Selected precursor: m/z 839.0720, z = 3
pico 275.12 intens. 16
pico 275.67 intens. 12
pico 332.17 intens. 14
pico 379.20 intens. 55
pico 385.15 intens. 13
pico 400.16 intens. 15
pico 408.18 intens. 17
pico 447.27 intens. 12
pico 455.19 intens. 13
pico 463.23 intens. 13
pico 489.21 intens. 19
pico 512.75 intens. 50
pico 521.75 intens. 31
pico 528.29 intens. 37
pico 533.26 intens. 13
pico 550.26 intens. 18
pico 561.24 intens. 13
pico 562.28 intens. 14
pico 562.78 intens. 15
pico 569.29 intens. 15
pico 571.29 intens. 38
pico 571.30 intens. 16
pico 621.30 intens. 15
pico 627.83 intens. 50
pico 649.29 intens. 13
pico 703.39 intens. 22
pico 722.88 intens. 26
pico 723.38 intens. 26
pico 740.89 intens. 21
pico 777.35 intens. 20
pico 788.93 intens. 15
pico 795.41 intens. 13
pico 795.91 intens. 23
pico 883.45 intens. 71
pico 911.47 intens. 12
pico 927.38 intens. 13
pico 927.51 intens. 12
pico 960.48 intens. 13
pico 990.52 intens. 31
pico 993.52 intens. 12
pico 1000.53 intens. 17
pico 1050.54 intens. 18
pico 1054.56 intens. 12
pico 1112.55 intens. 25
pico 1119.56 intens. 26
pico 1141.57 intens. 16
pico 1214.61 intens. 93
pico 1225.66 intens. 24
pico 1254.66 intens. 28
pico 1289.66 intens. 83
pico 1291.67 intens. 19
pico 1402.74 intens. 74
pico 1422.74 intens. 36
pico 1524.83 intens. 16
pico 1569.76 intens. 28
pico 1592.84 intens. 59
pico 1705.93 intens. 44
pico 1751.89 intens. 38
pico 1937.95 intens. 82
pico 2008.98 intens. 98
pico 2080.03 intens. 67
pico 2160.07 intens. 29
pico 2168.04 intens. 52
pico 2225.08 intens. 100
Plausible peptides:
1. SGFGSAAGEYWLGLETM(+15.99)HLLTMK, probability 0.95
Mods: oxidation on M17
Theoretical neutral mass: 2514.1923 Da
Precursor mass error: +0.7 ppm
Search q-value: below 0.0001
Observed mass: 2514.194 Da
Stretches of unproven order: S1-F3, G4-S5, G8-E9, G13-L14, T16-L20, T21-K23
Identified fragments: 379.20: y3, 489.21: b6-H2O, 927.38: b10, 960.48: y16-H2O²⁺, 990.52: y8, 1112.55: y20²⁺, 1119.56: y9, 1225.66: y11-CH4SO, 1289.66: y11, 1402.74: y12, 1524.83: y13-CH4SO, 1751.89: y14, 1937.95: y16, 2008.98: y17, 2080.03: y18, 2160.07: y20-CH4SO

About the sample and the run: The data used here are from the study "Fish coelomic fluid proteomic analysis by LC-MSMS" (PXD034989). Digestion of the proteins employed trypsin. Analysis was carried out on timsTOF Pro.